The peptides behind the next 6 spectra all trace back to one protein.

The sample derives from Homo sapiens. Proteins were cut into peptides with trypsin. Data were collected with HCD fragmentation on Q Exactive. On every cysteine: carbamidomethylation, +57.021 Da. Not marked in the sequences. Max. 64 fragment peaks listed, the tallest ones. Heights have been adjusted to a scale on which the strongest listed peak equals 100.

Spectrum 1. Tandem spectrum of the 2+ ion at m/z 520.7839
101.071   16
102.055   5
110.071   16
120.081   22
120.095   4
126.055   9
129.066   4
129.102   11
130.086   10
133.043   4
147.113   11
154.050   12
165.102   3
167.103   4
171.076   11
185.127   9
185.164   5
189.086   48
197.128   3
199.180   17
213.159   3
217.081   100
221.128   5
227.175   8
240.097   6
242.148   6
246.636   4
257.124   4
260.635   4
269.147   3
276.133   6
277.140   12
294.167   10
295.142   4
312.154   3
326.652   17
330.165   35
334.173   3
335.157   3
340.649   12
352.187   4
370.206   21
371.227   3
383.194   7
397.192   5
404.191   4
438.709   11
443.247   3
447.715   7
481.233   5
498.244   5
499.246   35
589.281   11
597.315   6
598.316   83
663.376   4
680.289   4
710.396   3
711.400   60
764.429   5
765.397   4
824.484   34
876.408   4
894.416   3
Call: SELLVEQGR[Label:13C(6)15N(4)]
Probability: 99%
Assigned peaks: 101.071: imm Q, 102.055: imm E, 185.127: y1, 185.164: internal LV-CO, 189.086: a2, 199.180: internal LL-CO, 213.159: internal LV, 217.081: b2, 227.175: internal LL, 242.148: y2, 312.154: b3-H2O, 330.165: b3, 370.206: y3, 443.247: b4, 481.233: y4-H2O, 499.246: y4, 598.316: y5, 711.400: y6, 824.484: y7

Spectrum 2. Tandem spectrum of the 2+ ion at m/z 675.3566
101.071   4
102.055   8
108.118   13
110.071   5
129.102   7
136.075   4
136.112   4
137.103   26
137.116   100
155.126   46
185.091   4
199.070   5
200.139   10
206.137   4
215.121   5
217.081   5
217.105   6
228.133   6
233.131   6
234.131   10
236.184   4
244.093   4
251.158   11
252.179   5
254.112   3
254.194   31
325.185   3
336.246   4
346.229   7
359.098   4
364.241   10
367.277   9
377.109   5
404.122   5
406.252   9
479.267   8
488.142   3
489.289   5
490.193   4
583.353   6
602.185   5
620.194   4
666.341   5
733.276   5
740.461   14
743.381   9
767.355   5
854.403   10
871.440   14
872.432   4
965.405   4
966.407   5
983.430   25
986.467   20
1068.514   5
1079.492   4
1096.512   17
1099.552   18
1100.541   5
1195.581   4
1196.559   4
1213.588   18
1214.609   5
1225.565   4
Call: K[Label:13C(6)15N(2)]NIDQCSEIVK[Label:13C(6)15N(2)]
Probability: 99%
Assigned peaks: 101.071: imm Q, 102.055: imm E, 137.116: y1-H2O, 155.126: y1, 199.070: internal SE-H2O, 200.139: internal NI-CO, 217.081: internal SE, 228.133: internal NI, 234.131: b2-NH3, 236.184: y2-H2O, 244.093: internal DQ, 251.158: b2, 254.194: y2, 336.246: a3, 346.229: b3-H2O, 359.098: internal CSE-H2O, 364.241: b3, 367.277: y3, 377.109: internal CSE, 404.122: internal DQC, 479.267: b4, 490.193: internal CSEI, 583.353: y5, 743.381: y6, 767.355: b6, 871.440: y7, 966.407: b8-NH3, 983.430: b8, 986.467: y8, 1068.514: a9, 1079.492: b9-NH3, 1096.512: b9, 1099.552: y9, 1195.581: b10, 1196.559: y10-NH3, 1213.588: y10

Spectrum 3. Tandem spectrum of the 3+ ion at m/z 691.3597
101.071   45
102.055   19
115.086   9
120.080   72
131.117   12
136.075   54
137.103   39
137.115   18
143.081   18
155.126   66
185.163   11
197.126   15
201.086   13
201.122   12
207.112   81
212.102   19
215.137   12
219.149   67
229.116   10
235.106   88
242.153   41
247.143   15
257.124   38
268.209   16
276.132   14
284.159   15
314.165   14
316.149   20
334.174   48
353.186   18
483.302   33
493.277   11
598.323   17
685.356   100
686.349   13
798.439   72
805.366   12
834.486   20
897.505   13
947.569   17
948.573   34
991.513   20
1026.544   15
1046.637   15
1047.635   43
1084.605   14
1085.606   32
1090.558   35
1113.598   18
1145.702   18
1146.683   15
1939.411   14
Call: VFQTEAELQEVISDLQSK[Label:13C(6)15N(2)]
Probability: 99%
Assigned peaks: 101.071: imm Q, 102.055: imm E, 120.080: imm F, 137.115: y1-H2O, 155.126: y1, 219.149: a2, 242.153: y4 2+, 247.143: b2, 316.149: internal ISD, 334.174: y6-H2O 2+, 353.186: y3-NH3, 483.302: y4, 598.323: y5, 685.356: y6, 798.439: y7, 805.366: b7, 897.505: y8, 1026.544: y9

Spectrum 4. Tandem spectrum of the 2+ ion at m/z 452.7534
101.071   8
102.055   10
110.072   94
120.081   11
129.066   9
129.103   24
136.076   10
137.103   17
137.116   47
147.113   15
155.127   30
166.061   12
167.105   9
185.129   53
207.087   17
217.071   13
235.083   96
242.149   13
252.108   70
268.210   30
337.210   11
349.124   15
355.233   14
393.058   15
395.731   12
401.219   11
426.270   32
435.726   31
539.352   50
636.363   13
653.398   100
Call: NHNLALGR[Label:13C(6)15N(4)]
Probability: 99%
Assigned peaks: 110.072: imm H, 185.129: y1, 235.083: b2-NH3, 242.149: y2, 252.108: b2, 349.124: b3-NH3, 355.233: y3, 395.731: y7 2+, 426.270: y4, 539.352: y5, 653.398: y6

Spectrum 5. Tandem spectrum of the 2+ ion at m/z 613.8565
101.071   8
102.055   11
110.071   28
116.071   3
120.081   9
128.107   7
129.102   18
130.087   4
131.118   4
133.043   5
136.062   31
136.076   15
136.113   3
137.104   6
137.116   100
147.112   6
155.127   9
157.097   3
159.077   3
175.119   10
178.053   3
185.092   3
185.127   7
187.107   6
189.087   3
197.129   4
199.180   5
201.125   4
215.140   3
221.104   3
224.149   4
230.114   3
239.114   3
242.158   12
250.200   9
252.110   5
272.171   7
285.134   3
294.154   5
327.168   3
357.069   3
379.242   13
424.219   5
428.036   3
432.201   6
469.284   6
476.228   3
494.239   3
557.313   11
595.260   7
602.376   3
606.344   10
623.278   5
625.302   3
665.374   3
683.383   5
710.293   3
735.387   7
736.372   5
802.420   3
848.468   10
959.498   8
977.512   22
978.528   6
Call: LK[Label:13C(6)15N(2)]EIEHNLSK[Label:13C(6)15N(2)]
Probability: 99%
Assigned peaks: 102.055: imm E, 110.071: imm H, 137.116: y1-H2O, 155.127: y1, 224.149: y2-H2O, 242.158: y2, 250.200: b2, 379.242: b3, 469.284: y4, 557.313: y9 2+, 606.344: y5, 735.387: y6, 848.468: y7, 959.498: y8-H2O, 977.512: y8

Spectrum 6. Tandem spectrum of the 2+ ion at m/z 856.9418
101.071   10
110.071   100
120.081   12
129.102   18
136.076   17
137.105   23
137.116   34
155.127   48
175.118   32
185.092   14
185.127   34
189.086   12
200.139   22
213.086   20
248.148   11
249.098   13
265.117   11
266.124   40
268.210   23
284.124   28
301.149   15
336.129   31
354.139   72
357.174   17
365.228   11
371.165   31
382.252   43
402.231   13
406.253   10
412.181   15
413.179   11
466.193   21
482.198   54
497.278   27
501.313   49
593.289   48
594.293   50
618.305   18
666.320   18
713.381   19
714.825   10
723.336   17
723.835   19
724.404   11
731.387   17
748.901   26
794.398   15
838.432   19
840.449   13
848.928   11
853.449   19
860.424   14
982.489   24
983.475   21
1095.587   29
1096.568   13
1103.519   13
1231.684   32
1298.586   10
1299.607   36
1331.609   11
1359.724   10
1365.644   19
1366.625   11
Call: SEHQK[Label:13C(6)15N(2)]LEENIDNIK[Label:13C(6)15N(2)]
Probability: 99%
Assigned peaks: 101.071: imm Q, 110.071: imm H, 137.116: y1-H2O, 155.127: y1, 189.086: a2, 266.124: internal HQ, 268.210: y2, 336.129: b3-H2O, 354.139: b3, 357.174: internal ENI, 365.228: y3-NH3, 382.252: y3, 402.231: internal HQK[Label:13C(6)15N(2)], 482.198: b4, 497.278: y4, 618.305: b5, 666.320: b11 2+, 713.381: b6-H2O, 714.825: b12-NH3 2+, 723.336: b12 2+, 723.835: b12 2+ 13C, 724.404: y6, 731.387: b6, 748.901: y12 2+, 853.449: y7, 860.424: b7, 982.489: y8, 1095.587: y9, 1103.519: b9, 1231.684: y10, 1331.609: b11, 1359.724: y11

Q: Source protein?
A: DNA repair protein RAD50 (RAD50, Q92878).

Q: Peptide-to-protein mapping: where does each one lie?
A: LKEIEHNLSK (255-264), SELLVEQGR (344-352), VFQTEAELQEVISDLQSK (687-704), SEHQKLEENIDNIK (1055-1068), NHNLALGR (1070-1077), KNIDQCSEIVK (1291-1301).

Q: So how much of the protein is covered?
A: They cover 5% of the protein, 70 of its 1312 residues.